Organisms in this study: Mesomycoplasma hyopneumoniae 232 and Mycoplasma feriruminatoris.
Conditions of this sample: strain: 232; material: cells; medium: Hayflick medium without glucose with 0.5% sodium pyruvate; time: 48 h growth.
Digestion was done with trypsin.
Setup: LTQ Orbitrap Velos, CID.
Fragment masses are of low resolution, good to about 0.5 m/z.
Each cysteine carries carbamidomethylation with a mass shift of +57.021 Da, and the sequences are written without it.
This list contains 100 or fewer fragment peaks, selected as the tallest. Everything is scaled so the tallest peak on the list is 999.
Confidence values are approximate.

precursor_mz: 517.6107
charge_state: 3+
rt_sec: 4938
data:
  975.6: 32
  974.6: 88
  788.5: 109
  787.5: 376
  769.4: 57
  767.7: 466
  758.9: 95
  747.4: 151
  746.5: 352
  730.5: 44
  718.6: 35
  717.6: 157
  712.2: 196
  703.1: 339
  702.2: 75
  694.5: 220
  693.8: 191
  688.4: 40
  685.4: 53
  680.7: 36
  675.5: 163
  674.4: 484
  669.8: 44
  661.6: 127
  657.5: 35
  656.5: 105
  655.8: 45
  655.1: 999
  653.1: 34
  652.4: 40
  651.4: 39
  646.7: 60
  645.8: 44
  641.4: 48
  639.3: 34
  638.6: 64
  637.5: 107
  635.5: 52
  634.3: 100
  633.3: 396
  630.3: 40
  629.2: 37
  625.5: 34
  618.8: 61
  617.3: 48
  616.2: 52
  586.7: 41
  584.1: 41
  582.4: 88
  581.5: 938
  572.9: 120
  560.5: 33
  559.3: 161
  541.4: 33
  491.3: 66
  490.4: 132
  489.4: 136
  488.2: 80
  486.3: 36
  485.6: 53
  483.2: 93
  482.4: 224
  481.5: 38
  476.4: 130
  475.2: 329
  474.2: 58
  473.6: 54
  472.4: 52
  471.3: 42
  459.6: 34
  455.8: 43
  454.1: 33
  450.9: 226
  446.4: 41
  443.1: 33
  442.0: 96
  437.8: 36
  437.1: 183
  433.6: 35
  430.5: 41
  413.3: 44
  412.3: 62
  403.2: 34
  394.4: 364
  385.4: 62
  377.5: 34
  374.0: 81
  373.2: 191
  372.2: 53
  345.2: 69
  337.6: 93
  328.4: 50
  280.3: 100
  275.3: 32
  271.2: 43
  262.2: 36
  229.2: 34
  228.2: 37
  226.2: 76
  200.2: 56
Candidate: QNFFNILDFHKK
ID confidence: firm
Precursor mass error: +3.9 ppm
Cleavages seen: 10 of 11
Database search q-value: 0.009
Measured neutral mass: 1549.810 Da
Peak annotations: 275.3 [y2], 280.3 [y4++], 337.6 [y5++], 373.2 [b3-NH3], 394.4 [y6++], 412.3 [y3], 437.1 [y10+++], 442.0 [y7-H2O++], 450.9 [y7++], 475.2 [y11+++], 559.3 [y4], 560.5 [y4 isotope], 581.5 [y9++], 633.3 [b5-H2O], 651.4 [b5], 655.1 [y10++], 656.5 [y5-H2O], 657.5 [y5-H2O isotope], 674.4 [y5], 675.5 [y5 isotope], 693.8 [b11-H2O++], 703.1 [b11++], 712.2 [y11++], 787.5 [y6], 788.5 [y6 isotope]